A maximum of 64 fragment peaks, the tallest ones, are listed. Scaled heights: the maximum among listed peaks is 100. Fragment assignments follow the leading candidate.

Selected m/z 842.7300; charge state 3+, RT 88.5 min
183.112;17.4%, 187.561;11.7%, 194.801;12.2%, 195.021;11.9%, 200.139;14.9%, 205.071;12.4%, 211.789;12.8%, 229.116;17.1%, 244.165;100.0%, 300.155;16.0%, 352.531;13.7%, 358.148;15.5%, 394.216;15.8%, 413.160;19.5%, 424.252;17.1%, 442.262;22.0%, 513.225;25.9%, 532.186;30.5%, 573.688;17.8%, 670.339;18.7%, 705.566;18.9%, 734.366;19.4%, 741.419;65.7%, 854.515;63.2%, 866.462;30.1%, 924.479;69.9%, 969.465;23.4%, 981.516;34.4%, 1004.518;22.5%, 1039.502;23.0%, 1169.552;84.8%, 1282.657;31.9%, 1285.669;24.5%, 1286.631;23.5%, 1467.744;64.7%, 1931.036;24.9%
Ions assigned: y2 = 244.165, y4 = 442.262, y8 = 866.462, y9 = 981.516, y11 = 1169.552, y12 = 1282.657, y14 = 1467.744, y14++ = 734.366, y18++ = 969.465, b2 = 229.116, y4-H2O = 424.252, internal GWN = 358.148
Match: LDDNMGWNIGQIGMDHSSLPTPK
Confidence: 90%
Alternatives: n/a
Mods: none; Elemental formula: C108H168N30O36S2; Error: +0.1 ppm; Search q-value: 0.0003; Protein match: Regulator of Ty1 transposition protein 107 (RTT107, P38850); Position in protein: 471-493; Measured neutral mass: 2525.168 Da

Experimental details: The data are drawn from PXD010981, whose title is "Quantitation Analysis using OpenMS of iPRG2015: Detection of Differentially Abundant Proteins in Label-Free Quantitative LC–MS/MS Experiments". The sample under study is from Saccharomyces cerevisiae. Yeast tryptic digest (200 ng) spiked with six protein digests; reduced, iodoacetamide-alkylated, trypsin digested; 110 min C18 nanoLC gradient on Easy-nLC 1000; Q Exactive DDA top-10 HCD, profile mode. Conditions of this sample: strain: S288c (ATCC 204508); material: tryptic digest of whole cells with spiked-in protein digests; spike-in mixture: sample 1. Digest: trypsin. The mass spectrometer used was Q Exactive, with HCD as the fragmentation method.